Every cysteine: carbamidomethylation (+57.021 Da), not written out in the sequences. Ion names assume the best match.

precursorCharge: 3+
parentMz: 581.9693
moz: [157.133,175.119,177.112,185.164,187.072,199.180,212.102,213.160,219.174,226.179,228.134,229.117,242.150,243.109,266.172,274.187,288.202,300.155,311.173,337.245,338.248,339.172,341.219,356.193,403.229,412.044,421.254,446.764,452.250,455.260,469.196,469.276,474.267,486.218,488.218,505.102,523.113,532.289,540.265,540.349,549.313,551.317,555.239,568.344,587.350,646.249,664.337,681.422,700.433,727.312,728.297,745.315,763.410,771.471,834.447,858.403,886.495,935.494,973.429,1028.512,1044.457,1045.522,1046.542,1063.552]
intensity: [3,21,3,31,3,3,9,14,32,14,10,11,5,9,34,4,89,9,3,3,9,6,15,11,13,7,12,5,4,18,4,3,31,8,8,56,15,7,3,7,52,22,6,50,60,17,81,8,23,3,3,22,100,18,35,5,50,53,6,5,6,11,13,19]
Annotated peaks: 175.119 y1, 288.202 y2, 403.229 y3, 474.267 y4, 587.350 y5, 700.433 y6, 771.471 y7, 886.495 y8, 486.218 b4, 646.249 b5, 745.315 b6, 858.403 b7, 973.429 b8, 1044.457 b9, 469.196 b4-NH3, 727.312 b6-H2O, 728.297 b6-NH3, 300.155 internal-IDA, 488.218 internal-EVCV
Peptide: QEEVCVIDALLADIR
Estimated confidence: very strong
Formula: C74H126N20O26S
Monoisotopic mass: 1742.8873 Da
Intensity explained: 33%
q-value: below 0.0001
From protein: Inverted formin-2 (INF2, Q27J81)
Location: 967-981
Protein's organism: Homo sapiens
Precursor neutral mass: 1742.886 Da
Order taken from the database: Q1-V4

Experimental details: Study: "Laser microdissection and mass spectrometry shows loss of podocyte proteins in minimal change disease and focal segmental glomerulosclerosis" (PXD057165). The specimen is from Homo sapiens. Experimental condition: material: kidney glomeruli (laser-microdissected, FFPE biopsy); clinical group: membranous nephropathy. Proteolysis: trypsin. Instrument = Q Exactive.